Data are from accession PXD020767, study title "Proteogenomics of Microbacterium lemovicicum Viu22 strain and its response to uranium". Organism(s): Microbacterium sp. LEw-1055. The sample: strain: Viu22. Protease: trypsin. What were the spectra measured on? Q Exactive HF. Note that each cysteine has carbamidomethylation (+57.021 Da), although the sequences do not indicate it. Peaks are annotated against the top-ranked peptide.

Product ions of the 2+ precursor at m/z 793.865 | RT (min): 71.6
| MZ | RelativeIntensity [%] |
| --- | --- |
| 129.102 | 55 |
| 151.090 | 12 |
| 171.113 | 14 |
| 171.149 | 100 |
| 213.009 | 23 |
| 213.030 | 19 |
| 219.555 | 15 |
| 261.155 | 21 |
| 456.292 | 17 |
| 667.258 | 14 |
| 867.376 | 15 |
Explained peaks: 129.102 -> y1-H2O; 171.149 -> a2; 261.155 -> y2; 667.258 -> y5; 867.376 -> y7
Putative peptide: VVDSTAFSLCMDNK - 60%
Observed mass: 1585.715 Da